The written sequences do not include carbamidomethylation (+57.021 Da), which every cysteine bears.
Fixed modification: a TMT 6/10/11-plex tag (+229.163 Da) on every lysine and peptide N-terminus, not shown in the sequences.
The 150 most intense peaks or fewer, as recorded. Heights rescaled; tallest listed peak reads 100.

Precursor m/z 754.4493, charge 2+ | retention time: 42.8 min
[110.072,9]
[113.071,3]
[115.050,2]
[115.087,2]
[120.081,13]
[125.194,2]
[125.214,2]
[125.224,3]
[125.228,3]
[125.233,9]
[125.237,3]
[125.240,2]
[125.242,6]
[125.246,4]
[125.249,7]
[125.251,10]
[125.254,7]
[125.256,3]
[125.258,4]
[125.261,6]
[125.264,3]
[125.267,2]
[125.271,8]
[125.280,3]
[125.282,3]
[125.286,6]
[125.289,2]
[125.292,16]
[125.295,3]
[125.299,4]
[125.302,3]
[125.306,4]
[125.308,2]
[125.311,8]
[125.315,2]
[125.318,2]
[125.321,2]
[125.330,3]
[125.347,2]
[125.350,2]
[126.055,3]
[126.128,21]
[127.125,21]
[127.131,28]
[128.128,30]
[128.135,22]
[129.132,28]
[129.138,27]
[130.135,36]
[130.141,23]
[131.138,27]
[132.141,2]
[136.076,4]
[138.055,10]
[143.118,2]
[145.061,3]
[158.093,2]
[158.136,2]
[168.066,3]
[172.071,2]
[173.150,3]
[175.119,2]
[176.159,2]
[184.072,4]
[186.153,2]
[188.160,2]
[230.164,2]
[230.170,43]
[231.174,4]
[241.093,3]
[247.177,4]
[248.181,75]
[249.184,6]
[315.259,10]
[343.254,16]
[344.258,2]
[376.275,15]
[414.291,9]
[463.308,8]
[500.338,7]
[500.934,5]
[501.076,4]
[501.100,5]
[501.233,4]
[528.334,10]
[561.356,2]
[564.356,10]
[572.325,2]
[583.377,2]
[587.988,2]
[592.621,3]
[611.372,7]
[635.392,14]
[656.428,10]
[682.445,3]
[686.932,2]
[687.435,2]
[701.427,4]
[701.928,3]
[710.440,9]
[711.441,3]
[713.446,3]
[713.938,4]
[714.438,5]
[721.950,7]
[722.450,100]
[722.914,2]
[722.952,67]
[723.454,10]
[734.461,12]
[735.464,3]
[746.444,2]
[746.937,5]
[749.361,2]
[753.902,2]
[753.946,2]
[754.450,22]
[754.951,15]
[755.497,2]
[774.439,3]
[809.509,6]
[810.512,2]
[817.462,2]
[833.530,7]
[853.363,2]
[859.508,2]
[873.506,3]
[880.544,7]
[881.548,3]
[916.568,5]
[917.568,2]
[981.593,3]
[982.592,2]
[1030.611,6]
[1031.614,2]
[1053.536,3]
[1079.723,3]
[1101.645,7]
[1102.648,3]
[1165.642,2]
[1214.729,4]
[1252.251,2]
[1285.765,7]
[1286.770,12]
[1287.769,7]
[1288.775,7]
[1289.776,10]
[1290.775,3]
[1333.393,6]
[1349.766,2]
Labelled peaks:
376.28,y1
463.31,y2
564.36,y3
635.39,y4
734.46,y5
833.53,y6
1165.64,y9
343.25,b1
414.29,b2
528.33,b3
774.44,b5
873.51,b6
916.57,y7-CH4SO
1030.61,y8-CH4SO
1101.65,y9-CH4SO
611.37,b4-CH4SO
710.44,b5-CH4SO
809.51,b6-CH4SO
880.54,b7-CH4SO
981.59,b8-CH4SO
315.26,a1
500.34,a3
746.44,a5
722.45,precursor-CH4SO++
754.45,precursor++
230.17,whole tag
126.13,reporter ion
127.13,reporter ion
127.13,reporter ion
128.13,reporter ion
128.14,reporter ion
129.13,reporter ion
129.14,reporter ion
130.14,reporter ion
130.14,reporter ion
131.14,reporter ion
132.14,reporter ion iso1
231.17,whole tag iso1
344.26,b1 iso1
711.44,b5-CH4SO iso1
722.95,precursor-CH4SO++ iso1
723.45,precursor-CH4SO++ iso2
735.46,y5 iso1
754.95,precursor++ iso1
810.51,b6-CH4SO iso1
881.55,b7-CH4SO iso1
917.57,y7-CH4SO iso1
982.59,b8-CH4SO iso1
1031.61,y8-CH4SO iso1
1102.65,y9-CH4SO iso1
Peptide call: LANM(ox)VVATSK
Estimated probability: 0.99
Modifications: oxidation on M4
Calculated mass: 1506.8845 Da
Bonds covered: 9 of 9
Protein: C-1-tetrahydrofolate synthase, cytoplasmic (mthfd1b, A0A8C5A140)
Precursor neutral mass: 1506.884 Da
Order not shown by the fragments: none

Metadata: Sample species: Gadus morhua. Liver lysed in urea, trypsin digested, TMT 10-plex labelled, high-pH reversed-phase fractionated into 8 fractions, 2-hour nano-LC gradient, Q Exactive HF. Sample details: material: liver. Protein cleavage by trypsin. MS2 fragmentation method: HCD.